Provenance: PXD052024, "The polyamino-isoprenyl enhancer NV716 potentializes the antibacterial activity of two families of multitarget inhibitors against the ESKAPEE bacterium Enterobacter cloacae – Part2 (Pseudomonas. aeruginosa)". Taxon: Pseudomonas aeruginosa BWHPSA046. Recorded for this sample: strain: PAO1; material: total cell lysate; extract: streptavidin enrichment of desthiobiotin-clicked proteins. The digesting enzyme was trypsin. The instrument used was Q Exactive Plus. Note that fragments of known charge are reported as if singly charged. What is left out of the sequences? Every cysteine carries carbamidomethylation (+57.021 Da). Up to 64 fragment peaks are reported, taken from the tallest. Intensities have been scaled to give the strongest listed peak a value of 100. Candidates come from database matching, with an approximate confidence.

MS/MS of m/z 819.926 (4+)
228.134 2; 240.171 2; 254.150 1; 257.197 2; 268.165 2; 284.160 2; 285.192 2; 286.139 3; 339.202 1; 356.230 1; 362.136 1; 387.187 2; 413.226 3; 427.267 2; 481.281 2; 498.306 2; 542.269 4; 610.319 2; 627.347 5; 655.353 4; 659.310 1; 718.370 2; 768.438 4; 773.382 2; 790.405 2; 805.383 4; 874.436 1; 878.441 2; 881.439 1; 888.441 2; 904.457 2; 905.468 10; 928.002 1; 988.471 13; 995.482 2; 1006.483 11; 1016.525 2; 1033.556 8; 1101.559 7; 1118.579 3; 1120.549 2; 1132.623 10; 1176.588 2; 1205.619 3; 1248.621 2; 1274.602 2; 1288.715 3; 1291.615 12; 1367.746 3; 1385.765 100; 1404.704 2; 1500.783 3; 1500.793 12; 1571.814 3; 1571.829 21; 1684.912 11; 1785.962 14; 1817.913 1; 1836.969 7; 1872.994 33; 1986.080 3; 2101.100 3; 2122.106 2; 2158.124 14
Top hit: (+43.01)-KIAAAEYDTLGDISTLADPGVVQHLIETHR (90%)
Formula: C143H230N40O48 | Share of listed intensity explained: 85% | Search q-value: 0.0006 | Protein: Acetyl-coenzyme A synthetase 1 (acsA1, Q9I558) | Position in protein: 617-646 | Protein's organism: Pseudomonas aeruginosa | Measured neutral mass: 3275.675 Da | Order not fixed by the main ion series: K1-I2, D8-T9, G20-V21, Q23-H24, T28-R30
Annotated peaks:
- int. VQ, 228.134
- int. PGV, 254.150
- a2, 257.197
- b2-NH3, 268.165
- b2, 285.192
- int. LGD, 286.139
- b3-NH3, 339.202
- b3, 356.230
- int. DTLG, 387.187
- y3, 413.226
- b4, 427.267
- b5-NH3, 481.281
- b5, 498.306
- y4, 542.269
- b6-NH3, 610.319
- b6, 627.347
- y5, 655.353
- y6, 768.438
- b7-NH3, 773.382
- b7, 790.405
- y17-H2O²⁺, 928.002
- b9-H2O, 988.471
- b9, 1006.483
- y8-NH3, 1016.525
- y8, 1033.556
- b10-H2O, 1101.559
- y9, 1132.623
- b11, 1176.588
- b12-NH3, 1274.602
- y11, 1288.715
- b12, 1291.615
- y12-H2O, 1367.746
- y12, 1385.765
- b13, 1404.704
- y13, 1500.793
- y14, 1571.829
- y15, 1684.912
- y16, 1785.962
- y17, 1872.994
- y18, 1986.080
- y19, 2101.100
- y20, 2158.124